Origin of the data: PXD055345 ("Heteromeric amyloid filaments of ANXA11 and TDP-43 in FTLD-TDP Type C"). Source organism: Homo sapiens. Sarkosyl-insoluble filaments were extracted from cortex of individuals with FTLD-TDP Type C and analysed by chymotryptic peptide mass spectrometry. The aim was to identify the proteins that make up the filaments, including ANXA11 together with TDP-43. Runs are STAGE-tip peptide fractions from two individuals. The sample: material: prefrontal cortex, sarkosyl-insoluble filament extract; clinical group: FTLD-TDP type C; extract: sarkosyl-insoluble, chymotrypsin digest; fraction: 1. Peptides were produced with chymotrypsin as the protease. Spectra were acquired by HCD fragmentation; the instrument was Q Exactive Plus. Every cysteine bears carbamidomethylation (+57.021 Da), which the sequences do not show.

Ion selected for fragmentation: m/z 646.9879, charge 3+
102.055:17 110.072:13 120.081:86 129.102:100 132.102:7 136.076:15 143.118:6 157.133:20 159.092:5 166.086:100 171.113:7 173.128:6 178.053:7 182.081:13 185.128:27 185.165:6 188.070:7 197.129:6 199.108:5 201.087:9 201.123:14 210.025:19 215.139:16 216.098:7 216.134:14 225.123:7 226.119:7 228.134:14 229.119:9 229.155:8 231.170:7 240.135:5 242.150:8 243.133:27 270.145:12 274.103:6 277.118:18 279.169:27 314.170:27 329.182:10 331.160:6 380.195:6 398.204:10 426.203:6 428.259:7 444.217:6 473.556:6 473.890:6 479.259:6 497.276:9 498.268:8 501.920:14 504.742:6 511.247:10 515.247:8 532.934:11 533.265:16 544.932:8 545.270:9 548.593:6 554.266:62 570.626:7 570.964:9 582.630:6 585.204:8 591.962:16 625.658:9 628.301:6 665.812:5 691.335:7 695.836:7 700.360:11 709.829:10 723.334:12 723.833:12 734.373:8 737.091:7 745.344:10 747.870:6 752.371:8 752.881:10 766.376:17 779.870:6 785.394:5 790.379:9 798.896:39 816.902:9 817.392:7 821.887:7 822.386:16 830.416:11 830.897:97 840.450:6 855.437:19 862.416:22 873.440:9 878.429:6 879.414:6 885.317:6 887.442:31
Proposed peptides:
1) SKDKNNM(ox)QHRYIELF - 0.98
Modifications: oxidation on M7
Elemental formula: C84H131N25O26S
Calculated monoisotopic mass: 1937.9418 Da
Mass error: +0.0 ppm
Share of listed intensity explained: 36%
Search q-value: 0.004
Species: Homo sapiens
Precursor neutral mass: 1937.942 Da
Specificity: one end was not made by the enzyme
Stretches of unproven order: S1-K2, K4-H9
Ion assignments: 166.09 y1 | 830.90 b13++ | 120.08 immonium F | 887.44 b14++ | 279.17 y2 | 862.42 y13++ | 102.06 immonium E | 766.38 b12++ | 822.39 b13-NH3++ | 136.08 immonium Y | 216.13 b2 | 110.07 immonium H | 830.42 y13-CH4SO++ | 709.83 b11++ | 625.66 parent-CH4SO+++ | 821.89 b13-H2O++ | 878.43 b14-H2O++ | 840.45 y6 | 628.30 b10++ | 331.16 b3 | 199.11 b2-NH3